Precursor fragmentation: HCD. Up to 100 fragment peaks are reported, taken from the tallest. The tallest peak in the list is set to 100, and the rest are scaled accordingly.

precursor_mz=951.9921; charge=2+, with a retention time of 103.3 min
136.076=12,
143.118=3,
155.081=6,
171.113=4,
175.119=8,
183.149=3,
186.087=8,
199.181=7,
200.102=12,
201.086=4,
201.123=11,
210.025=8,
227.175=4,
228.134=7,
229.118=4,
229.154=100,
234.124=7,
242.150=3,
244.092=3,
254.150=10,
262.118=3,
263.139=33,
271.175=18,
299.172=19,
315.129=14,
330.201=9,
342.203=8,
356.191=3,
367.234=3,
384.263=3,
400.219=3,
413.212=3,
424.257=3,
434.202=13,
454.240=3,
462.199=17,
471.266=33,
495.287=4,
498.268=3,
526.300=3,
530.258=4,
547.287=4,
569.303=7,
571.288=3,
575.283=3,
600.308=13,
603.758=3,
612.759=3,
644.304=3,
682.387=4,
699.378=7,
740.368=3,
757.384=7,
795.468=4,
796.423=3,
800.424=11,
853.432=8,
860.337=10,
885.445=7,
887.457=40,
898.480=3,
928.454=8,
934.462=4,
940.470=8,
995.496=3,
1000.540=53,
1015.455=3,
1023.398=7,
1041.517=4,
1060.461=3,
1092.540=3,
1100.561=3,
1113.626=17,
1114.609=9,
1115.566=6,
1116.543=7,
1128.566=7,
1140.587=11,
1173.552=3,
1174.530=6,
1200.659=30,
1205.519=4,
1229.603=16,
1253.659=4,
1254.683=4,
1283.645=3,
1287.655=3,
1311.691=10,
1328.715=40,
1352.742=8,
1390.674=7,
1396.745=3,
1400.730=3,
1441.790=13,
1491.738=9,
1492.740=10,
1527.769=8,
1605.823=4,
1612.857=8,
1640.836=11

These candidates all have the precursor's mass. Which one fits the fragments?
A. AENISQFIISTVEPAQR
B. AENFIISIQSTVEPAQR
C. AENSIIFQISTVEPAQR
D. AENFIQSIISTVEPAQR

D fits best.

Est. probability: 90%
Peak identities: 175.119 is y1, 201.086 is b2, 315.129 is b3, 434.202 is a4, 454.240 is y4-NH3, 462.199 is b4, 471.266 is y4, 547.287 is a5, 575.283 is b5, 600.308 is y5, 699.378 is y6, 800.424 is y7, 885.445 is b8-H2O, 887.457 is y8, 1000.540 is y9, 1113.626 is y10, 1200.659 is y11, 1311.691 is y12-NH3, 1328.715 is y12, 1441.790 is y13